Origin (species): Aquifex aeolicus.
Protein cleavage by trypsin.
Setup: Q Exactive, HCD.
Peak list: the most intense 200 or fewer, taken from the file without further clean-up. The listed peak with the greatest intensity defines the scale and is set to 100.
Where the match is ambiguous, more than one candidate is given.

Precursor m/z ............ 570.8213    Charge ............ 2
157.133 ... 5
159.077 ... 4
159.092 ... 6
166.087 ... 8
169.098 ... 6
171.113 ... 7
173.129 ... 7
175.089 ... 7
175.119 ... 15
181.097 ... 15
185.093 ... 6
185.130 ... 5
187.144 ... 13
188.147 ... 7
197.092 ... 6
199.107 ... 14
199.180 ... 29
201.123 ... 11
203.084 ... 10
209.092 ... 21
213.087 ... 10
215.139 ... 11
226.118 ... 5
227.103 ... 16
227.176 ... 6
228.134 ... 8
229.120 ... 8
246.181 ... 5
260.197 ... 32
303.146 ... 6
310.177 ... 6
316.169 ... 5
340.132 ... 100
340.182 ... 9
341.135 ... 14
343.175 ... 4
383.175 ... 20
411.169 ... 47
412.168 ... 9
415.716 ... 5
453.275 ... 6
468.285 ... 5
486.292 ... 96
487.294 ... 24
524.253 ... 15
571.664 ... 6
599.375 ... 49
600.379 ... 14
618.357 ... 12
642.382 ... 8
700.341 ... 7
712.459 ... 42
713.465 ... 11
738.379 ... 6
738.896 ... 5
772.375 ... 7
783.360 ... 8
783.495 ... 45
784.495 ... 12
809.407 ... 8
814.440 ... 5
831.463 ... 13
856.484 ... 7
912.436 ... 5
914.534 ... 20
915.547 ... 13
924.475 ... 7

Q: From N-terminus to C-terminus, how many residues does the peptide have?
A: Peptide length = 10 residues.

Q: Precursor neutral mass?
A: Taking the proton mass 1.00728 off the m/z and then multiplying by 2 gives 1139.628 Da.

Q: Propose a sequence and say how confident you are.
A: EPMALLPELK
Confidence: very high

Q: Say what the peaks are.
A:
340.13	b(3)-H2O
486.29	y(4)
599.38	y(5)
411.17	b(4)-H2O
783.50	y(7)
712.46	y(6)
260.20	y(2)
199.18	internal-LL-CO
487.29	y(4) iso1
209.09	b(2)-H2O
914.53	y(8)
227.10	b(2)
524.25	b(5)-H2O
600.38	y(5) iso1
199.11	a(2)
341.14	b(3)-H2O iso1
784.50	y(7) iso1
713.47	y(6) iso1
203.08	internal-MA
412.17	b(4)-H2O iso1
175.09	internal-MA-CO
227.18	internal-LL
468.29	y(4)-H2O
157.13	internal-AL-CO
316.17	internal-MAL
185.13	internal-AL

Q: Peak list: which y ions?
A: y2, y4, y5, y6, y7 and y8.

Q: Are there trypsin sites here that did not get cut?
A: Zero missed sites.

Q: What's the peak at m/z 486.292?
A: The ion at m/z 486.292 is y(4), corresponding to the last 4 residues (PELK), charge 1+.

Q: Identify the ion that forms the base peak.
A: That's b(3)-H2O at m/z 340.132, in other words the first 3 residues (EPM), charge 1+ after loss of water.